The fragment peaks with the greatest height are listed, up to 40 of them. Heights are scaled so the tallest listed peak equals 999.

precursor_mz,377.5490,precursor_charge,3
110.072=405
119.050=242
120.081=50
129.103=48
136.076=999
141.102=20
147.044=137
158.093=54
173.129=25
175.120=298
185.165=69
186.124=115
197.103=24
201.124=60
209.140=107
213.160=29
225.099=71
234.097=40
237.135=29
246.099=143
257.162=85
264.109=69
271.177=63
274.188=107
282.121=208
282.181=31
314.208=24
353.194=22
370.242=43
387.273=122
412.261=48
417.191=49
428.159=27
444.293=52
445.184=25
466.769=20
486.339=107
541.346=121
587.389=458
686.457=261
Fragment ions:
m/z 175.120: y1
m/z 274.188: y2
m/z 387.273: y3
m/z 486.339: y4
m/z 587.389: y5
m/z 686.457: y6
m/z 412.261: y7(2+)
m/z 445.184: b4
m/z 158.093: y1-17
m/z 257.162: y2-17
m/z 370.242: y3-17
m/z 417.191: a4
m/z 173.129: int VT-28
m/z 185.165: int VL-28
m/z 197.103: int SH-28
m/z 201.124: int VT
m/z 209.140: int HV-28
m/z 213.160: int VL
m/z 225.099: int SH
m/z 237.135: int HV
m/z 264.109: int GSH-18
m/z 282.121: int GSH
m/z 314.208: int TVL
m/z 110.072: immonium H
m/z 136.076: immonium Y
Plausible peptides:
1) YGSHVTVLVR 0.99
Modified residues: none; Calculated monoisotopic mass: 1129.6244 Da; Precursor mass error: +0.7 ppm; Share of listed intensity explained: 77%; Bonds covered: 7 of 9; Protein match: Thioredoxin reductase (cys-9, P51978); Residues: 174-183; Species: Neurospora crassa; Residues the ladder does not order: Y1-S3

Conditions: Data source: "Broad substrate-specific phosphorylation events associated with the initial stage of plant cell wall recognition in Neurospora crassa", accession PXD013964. Sample: Neurospora crassa. Sample conditions: strain: FGSC 2489; genotype: wild type; medium: Vogel's salts, pre-grown on 2% sucrose; treatment: D-xylose; dose: 2 mM; time: 2 minute. The digest was prepared with trypsin. The mass spectrometer used for acquisition was Q Exactive.